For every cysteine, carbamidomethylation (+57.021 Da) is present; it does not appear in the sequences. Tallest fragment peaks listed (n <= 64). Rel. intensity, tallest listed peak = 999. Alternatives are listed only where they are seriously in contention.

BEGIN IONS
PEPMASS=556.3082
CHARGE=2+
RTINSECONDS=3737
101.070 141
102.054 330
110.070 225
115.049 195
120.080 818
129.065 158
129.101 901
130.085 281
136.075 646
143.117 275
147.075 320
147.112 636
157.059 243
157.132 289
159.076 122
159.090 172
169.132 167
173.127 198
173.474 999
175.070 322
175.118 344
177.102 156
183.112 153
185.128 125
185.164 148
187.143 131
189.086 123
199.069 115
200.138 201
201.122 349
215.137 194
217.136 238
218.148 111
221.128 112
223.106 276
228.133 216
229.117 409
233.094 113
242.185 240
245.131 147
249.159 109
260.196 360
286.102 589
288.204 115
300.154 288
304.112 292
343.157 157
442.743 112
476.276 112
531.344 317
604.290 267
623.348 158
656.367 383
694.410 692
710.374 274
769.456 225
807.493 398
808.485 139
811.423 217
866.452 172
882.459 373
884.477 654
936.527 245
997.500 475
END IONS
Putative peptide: [Carbamyl]-ALDLSTHLAK, probability 80%
Ion assignments:
110.070: imm(H)
115.049: b1
129.101: y1-18
130.085: y1-17
147.112: y1
200.138: a2
201.122: y2-17
218.148: y2
228.133: b2
343.157: b3
442.743: y8^2
656.367: y6
769.456: y7
884.477: y8

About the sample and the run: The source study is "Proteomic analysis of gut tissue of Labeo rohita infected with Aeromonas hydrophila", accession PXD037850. In terms of species, the sample is from Labeo rohita. Proteomic comparison of intestine tissue of Labeo rohita (rohu) infected with Aeromonas hydrophila versus PBS-injected controls, sampled 48 hours after challenge. Label-free discovery proteomics on four pooled samples per group, with targeted SRM validation. Experimental condition: material: intestine tissue; treatment: vehicle (PBS injection); time: 48 hours post infection. The proteins underwent trypsin digestion. The spectra come from Orbitrap Fusion, and fragmentation was by HCD.